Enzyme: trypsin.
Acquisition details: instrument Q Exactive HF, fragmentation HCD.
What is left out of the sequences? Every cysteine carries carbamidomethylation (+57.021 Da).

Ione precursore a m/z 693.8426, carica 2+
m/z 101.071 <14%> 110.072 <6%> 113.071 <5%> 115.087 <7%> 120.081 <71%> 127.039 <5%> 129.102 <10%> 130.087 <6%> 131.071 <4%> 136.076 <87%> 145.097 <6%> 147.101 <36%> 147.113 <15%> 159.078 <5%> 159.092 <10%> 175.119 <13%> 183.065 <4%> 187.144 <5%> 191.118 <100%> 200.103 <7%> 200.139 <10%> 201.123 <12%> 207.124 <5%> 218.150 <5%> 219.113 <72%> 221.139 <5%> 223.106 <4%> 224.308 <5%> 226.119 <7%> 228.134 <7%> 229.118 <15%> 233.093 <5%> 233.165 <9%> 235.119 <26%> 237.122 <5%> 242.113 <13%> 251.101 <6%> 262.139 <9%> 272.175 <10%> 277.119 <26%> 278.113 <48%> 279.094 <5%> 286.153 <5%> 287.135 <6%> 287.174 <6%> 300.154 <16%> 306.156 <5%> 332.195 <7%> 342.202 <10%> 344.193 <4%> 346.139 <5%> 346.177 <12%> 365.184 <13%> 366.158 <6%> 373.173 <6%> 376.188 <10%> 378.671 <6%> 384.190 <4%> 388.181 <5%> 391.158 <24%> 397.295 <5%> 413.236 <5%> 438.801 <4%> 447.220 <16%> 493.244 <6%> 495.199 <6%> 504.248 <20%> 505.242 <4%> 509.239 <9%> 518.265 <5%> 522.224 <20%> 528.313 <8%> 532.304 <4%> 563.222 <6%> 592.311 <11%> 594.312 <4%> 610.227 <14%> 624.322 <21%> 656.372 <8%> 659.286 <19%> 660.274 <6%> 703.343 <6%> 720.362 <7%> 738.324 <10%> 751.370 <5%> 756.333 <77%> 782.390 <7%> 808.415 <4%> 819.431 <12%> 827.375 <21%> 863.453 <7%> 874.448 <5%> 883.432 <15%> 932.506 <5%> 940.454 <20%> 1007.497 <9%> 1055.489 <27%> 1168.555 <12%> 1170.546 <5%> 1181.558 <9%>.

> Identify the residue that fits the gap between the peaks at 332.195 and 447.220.
The spacing of 115.025 matches aspartate (D), whose residue mass is 115.027.

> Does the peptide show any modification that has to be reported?
No modifications to list.

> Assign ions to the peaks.
147.113 → y_1 +K
262.139 → y_2 +D
522.224 → y_4 +ME
659.286 → y_5 +H
756.333 → y_6 +P
378.671 → y_6²⁺
827.375 → y_7 +A
940.454 → y_8 +L
1055.489 → y_9 +D
1168.555 → y_10 +I
219.113 → b_2 +AF
332.195 → b_3 +I
447.220 → b_4 +D
129.102 → y_1-H2O
130.087 → y_1-NH3
373.173 → y_3-H2O
738.324 → y_6-H2O
191.118 → a_2
300.154 → internal-DLA
306.156 → internal-APH
342.202 → internal-IDL
366.158 → internal-PHM
376.188 → internal-FID
413.236 → internal-IDLA
495.199 → internal-PHME
610.227 → internal-PHMED
110.072 → immonium H
120.081 → immonium F

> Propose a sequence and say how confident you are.
AFIDLAPHMEDK
Posterior probability: 99%

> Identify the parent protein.
Tetratricopeptide repeat protein 29 (p44, A9ZPM1), residues 287 to 298.